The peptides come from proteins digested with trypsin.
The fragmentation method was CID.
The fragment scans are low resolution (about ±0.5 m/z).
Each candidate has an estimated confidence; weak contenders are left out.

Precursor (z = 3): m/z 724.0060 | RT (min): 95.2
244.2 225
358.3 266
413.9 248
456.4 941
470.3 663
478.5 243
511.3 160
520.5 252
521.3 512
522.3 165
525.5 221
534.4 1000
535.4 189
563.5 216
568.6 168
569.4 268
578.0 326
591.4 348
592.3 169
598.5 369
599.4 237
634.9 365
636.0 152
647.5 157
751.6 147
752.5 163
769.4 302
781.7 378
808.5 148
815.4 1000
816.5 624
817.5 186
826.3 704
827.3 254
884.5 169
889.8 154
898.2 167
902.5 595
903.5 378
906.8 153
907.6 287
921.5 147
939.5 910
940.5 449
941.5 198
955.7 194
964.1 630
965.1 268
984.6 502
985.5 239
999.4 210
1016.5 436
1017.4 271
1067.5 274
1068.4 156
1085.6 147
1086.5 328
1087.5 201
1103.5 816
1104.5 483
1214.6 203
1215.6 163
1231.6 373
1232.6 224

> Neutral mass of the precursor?
By the relation M = (m/z − 1.00728) × 3, M is 2168.996 Da.

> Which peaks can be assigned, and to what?
  244.2 y2+
  358.3 y3+
  413.9 b8++
  470.3 b9++
  521.3 y4+
  522.3 y4+ M+1
  525.5 b10-H2O++
  534.4 b10++
  578.0 b11++
  634.9 b12++
  769.4 b7+
  781.7 y13++
  815.4 y6+
  816.5 y6+ M+1
  826.3 b8+
  827.3 b8+ M+1
  884.5 y7-H2O+
  902.5 y7+
  903.5 y7+ M+1
  906.8 b16++
  939.5 b9+
  940.5 b9+ M+1
  964.1 b17++
  1016.5 y8+
  1017.4 y8+ M+1
  1067.5 b10+
  1068.4 b10+ M+1
  1103.5 y9+
  1104.5 y9+ M+1
  1214.6 y10-NH3+
  1215.6 y10-NH3+ M+1
  1231.6 y10+
  1232.6 y10+ M+1

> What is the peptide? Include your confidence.
PSSHSLC(+57.02)GIQSNSFFYNPK
ID confidence: 99%